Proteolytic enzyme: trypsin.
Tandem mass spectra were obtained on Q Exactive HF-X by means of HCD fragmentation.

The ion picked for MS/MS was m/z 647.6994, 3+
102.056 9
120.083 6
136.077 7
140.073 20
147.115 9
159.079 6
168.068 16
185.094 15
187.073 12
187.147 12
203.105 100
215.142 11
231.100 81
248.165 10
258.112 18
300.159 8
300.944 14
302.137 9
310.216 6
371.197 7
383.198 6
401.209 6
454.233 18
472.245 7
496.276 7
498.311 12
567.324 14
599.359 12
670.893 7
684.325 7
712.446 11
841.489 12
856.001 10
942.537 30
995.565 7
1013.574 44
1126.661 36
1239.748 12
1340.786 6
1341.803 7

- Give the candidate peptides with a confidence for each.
  TEAGELTILATELTHLTK
Assignment confidence: very high, 99%

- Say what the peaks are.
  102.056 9 imm(E)
120.083 6 ?
136.077 7 ?
140.073 20 ?
147.115 9 y1
159.079 6 int. GE-CO
168.068 16 ?
185.094 15 ?
187.073 12 int. GE
187.147 12 int. LT-CO
203.105 100 a2
215.142 11 int. LT
231.100 81 b2
248.165 10 y2
258.112 18 int. EAG
300.159 8 int. GEL
300.944 14 ?
302.137 9 b3
310.216 6 ?
371.197 7 int. AGEL
383.198 6 ?
401.209 6 int. GELT
454.233 18 ?
472.245 7 ?
496.276 7 ?
498.311 12 y4
567.324 14 ?
599.359 12 y5
670.893 7 y12²⁺
684.325 7 b7-H2O
712.446 11 y6
841.489 12 y7
856.001 10 y16²⁺
942.537 30 y8
995.565 7 y9-H2O
1013.574 44 y9
1126.661 36 y10
1239.748 12 y11
1340.786 6 y12
1341.803 7 ?

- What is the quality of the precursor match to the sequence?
  From the calculated m/z, 647.6895, an error of +15.3 ppm follows.

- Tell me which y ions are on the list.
  y1, y2, y4, y5, y6, y7, y8, y9, y10, y11, y12 and y16.